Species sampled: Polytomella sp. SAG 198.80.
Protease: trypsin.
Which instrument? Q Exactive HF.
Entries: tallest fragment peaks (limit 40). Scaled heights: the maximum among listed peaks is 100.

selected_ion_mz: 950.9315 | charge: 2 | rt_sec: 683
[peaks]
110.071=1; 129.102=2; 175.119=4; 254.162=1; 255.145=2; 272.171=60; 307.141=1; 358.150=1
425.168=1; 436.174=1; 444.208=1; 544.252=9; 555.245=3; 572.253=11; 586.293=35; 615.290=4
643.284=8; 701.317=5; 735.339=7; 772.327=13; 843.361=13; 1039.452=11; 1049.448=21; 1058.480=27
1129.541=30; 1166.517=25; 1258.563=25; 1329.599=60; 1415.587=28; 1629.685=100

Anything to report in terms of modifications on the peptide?
No, none to report.

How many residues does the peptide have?
Residue count: 17.

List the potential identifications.
VDYGHAEASHVYGQDPR
Confidence: very high

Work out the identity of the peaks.
y1+: 175.119
y2+: 272.171
y6+: 735.339
y9+: 1058.480
y10+: 1129.541
y11+: 1258.563
b5+: 572.253
b6+: 643.284
b7+: 772.327
b8+: 843.361
b11+: 1166.517
b12+: 1329.599
b15+: 1629.685
y2-H2O+: 254.162
y2-NH3+: 255.145
y5-NH3+: 555.245
b10-H2O+: 1049.448
a5+: 544.252
a6+: 615.290
internal YGH: 358.150
imm. H: 110.071

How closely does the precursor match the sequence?
Theoretical m/z = 950.9323, thus error = -0.8 ppm.